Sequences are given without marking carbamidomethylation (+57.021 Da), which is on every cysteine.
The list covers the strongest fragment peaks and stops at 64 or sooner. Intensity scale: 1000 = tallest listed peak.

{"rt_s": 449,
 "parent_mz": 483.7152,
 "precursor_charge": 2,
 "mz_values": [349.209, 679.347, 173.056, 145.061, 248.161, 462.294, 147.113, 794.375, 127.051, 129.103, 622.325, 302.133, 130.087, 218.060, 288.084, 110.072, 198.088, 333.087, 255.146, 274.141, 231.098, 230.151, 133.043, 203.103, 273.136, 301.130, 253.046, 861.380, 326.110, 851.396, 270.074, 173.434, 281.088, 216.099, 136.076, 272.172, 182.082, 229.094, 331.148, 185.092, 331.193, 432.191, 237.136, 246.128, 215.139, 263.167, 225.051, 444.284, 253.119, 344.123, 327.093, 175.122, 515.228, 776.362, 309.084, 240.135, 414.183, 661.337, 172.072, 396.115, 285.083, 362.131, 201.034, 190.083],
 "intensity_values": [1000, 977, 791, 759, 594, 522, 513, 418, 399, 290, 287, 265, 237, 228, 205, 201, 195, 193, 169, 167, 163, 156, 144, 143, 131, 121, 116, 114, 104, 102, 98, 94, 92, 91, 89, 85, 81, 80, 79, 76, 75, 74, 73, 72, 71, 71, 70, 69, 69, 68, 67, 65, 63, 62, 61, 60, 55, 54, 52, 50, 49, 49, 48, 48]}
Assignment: DGDGCITTK (99%)
Molecular formula: C37H63N11O17S
Matched intensity: 67%
Backbone bonds with an ion: 8 of 8
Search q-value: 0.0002
Precursor neutral mass: 965.416 Da
Residues the ladder does not order: none
Annotated peaks: y1 = 147.11 | y2 = 248.16 | y3 = 349.21 | y4 = 462.29 | y5 = 622.33 | y6 = 679.35 | y7 = 794.38 | y8 = 851.40 | b2 = 173.06 | b3 = 288.08 | y1-H2O = 129.10 | y1-NH3 = 130.09 | y2-H2O = 230.15 | y4-H2O = 444.28 | y6-H2O = 661.34 | y7-H2O = 776.36 | b3-H2O = 270.07 | b4-H2O = 327.09 | a2 = 145.06 | TT-H2O internal = 185.09 | TT internal = 203.10 | IT internal = 215.14 | GC internal = 218.06 | DGC internal = 333.09 | GCIT internal = 432.19 | Imm-C(cam) = 133.04

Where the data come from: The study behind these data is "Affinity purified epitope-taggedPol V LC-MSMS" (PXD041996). The sample was obtained from Arabidopsis thaliana. The sample: strain: T87 cell line; material: cultured cells; genotype: stably expressing 3xFLAG-10xHis-NRPE1 and GFP; extract: anti-FLAG affinity purified Pol V complex; medium: JPL3 medium. Proteolytic enzyme: trypsin. Mass spectrometer: Q Exactive. Fragmentation method: HCD.